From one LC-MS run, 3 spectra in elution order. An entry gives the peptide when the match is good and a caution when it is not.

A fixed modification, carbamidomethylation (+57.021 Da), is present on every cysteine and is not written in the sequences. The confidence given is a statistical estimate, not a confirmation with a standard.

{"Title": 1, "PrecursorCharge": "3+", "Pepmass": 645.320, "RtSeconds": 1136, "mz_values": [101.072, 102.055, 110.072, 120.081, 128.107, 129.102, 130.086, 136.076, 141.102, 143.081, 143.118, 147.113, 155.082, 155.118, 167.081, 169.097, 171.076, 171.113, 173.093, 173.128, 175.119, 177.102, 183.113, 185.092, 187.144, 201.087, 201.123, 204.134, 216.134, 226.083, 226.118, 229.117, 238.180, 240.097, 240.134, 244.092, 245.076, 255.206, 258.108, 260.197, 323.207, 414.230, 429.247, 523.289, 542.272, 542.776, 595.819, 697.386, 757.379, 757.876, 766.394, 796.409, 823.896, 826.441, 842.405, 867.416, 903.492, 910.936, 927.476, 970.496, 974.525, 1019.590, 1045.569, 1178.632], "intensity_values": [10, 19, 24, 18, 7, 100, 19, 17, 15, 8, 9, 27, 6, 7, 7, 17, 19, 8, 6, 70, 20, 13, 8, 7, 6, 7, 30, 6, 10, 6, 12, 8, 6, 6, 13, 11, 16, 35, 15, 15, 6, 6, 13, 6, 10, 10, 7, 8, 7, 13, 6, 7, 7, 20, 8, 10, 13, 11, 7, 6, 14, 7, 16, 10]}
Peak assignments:
147.113: y1 +K
260.197: y2 +L
903.492: y8
974.525: y9 +A
1045.569: y10 +A
523.289: y10^2
766.394: y14^2
823.896: y15^2 +D
867.416: y16^2 +S
910.936: y17^2 +S
201.123: b2 +LS
129.102: y1-18
130.086: y1-17
757.379: y14-18^2
757.876: y14-17^2
183.113: b2-18
173.128: a2
101.072: Q immonium
102.055: E immonium
Proposed peptide: LSSDQN[+0.9840]DKAASAAREELK
Est. probability: 60%
Competing matches: LSSDQ[+0.9840]NDKAASAAREELK (40%)

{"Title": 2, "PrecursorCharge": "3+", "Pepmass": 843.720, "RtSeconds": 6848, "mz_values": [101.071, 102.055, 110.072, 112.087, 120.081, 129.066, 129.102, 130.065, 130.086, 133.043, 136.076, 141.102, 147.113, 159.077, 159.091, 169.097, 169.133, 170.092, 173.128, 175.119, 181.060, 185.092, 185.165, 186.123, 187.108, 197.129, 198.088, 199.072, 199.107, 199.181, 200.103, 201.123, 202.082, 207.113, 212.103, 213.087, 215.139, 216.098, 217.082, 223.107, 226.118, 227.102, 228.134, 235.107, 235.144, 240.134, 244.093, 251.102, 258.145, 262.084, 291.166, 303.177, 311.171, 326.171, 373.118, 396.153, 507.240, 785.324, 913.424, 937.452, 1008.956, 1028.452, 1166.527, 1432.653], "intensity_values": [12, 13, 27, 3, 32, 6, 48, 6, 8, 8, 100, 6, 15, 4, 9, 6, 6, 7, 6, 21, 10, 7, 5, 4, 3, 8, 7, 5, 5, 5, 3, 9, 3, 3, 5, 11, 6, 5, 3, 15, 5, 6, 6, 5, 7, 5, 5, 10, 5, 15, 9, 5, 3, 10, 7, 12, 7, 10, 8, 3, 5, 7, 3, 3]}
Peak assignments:
147.113: y1 +K
291.166: y3 +GS
507.240: y5 +TD
785.324: y7 +YD
913.424: y8 +K
1028.452: y9 +N[+0.9840]
1432.653: y12 +KEF
1008.956: y17^2
251.102: b2 +YS
129.102: y1-18
130.086: y1-17
396.153: b3-18
223.107: a2
326.171: int. PDL
373.118: int. CPD
102.055: E immonium
120.081: F immonium
133.043: C(cam) immonium
136.076: Y immonium
Proposed peptide: YSYVCPDLVKEFN[+0.9840]KYDTDGSK
Est. probability: 90%
Mods: deamidation on N13

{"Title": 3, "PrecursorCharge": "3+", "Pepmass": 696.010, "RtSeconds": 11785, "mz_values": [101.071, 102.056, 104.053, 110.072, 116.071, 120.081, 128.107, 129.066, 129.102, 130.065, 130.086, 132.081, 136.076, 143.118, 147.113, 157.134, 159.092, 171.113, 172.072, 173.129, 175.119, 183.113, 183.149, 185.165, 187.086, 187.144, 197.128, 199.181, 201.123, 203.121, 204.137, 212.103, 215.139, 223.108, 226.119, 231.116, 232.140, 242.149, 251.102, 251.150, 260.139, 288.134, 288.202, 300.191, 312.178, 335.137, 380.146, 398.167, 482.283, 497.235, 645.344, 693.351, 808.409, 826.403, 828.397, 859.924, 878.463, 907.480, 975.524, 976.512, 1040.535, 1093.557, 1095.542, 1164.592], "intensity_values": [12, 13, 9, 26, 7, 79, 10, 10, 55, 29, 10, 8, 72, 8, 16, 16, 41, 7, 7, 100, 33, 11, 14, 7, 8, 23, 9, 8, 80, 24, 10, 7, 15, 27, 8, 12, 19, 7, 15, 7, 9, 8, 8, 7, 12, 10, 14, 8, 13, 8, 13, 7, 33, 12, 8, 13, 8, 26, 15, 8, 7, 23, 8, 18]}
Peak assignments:
175.119: y1 +R
232.140: y2 +G
482.283: y4 +HL
645.344: y5 +Y
808.409: y6 +Y
907.480: y7 +V
1093.557: y8 +W
1164.592: y9 +A
201.123: b2 +SL
300.191: b3 +V
183.113: b2-18
173.129: a2
143.118: int. LG-28
171.113: int. LG
251.150: int. HL
260.139: int. TW-28
288.134: int. TW
110.072: H immonium
136.076: Y immonium
159.092: W immonium
Proposed peptide: SLVTWGN[+0.9840]YAWVYYHLGR
Est. probability: 98%
Mods: deamidation on N7

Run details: Material from Homo sapiens was analysed. The sample: material: peripheral blood mononuclear cells; treatment: inflammatory stimulation plus dexamethasone; extract: nuclear proteins; method: Q Exactive LC-MS/MS. The digestion used trypsin. Method used for fragmentation: HCD.